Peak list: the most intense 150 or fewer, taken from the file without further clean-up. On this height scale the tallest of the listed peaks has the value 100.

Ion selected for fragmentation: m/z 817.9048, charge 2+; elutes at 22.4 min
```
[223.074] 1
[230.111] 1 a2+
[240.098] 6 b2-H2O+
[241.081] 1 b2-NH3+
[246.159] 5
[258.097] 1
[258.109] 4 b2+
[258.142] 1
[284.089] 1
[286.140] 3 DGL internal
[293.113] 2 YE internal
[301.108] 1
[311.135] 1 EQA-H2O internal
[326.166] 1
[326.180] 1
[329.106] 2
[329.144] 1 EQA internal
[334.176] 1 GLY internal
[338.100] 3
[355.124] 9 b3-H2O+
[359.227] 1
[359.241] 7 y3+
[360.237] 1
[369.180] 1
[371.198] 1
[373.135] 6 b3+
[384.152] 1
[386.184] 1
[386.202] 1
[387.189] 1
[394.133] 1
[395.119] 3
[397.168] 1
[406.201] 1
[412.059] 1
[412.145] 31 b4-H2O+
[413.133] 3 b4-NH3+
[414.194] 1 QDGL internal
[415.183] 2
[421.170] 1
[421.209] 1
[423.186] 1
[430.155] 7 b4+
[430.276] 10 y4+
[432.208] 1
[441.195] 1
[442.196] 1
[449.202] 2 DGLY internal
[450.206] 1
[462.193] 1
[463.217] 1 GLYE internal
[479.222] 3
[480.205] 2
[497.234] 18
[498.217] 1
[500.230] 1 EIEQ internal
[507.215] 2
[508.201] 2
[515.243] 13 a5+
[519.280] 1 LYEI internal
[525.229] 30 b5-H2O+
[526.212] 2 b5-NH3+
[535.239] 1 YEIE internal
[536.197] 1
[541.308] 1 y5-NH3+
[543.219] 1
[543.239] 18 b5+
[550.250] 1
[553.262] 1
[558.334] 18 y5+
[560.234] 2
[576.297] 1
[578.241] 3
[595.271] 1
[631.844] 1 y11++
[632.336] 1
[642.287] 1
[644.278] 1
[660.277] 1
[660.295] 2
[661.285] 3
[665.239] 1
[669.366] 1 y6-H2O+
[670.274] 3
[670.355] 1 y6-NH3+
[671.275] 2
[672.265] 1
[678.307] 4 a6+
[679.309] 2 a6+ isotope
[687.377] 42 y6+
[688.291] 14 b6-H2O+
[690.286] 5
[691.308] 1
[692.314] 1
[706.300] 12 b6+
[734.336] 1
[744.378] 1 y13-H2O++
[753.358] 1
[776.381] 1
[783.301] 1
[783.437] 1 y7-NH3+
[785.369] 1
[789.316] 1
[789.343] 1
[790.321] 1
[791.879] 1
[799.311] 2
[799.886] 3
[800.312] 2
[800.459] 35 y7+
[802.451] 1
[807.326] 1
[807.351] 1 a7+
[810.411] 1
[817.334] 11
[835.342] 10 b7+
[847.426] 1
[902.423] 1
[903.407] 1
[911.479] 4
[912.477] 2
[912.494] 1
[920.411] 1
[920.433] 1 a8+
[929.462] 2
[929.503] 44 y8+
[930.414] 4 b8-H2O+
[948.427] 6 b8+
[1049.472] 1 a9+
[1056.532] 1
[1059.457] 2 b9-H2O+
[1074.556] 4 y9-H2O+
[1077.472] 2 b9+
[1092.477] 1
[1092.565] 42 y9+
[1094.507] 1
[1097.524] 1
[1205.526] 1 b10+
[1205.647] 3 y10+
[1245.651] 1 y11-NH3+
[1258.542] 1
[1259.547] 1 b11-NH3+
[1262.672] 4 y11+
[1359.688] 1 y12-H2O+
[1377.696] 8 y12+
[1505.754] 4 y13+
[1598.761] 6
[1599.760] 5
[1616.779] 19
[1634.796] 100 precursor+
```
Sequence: EQDGLYEIEQALAR
ID confidence: 99%
Mods: none; Theoretical neutral mass: 1633.7948 Da; Mass error: +0.2 ppm; Matched intensity: 77%; Bond coverage: 11 of 13; Taxon: Akkermansia muciniphila; Order not fixed by the main ion series: L12-R14

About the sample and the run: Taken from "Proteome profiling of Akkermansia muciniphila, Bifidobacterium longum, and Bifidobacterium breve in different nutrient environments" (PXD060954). The biological source of the sample is Akkermansia muciniphila ATCC BAA-835. Digestion: trypsin. Which instrument? timsTOF Pro.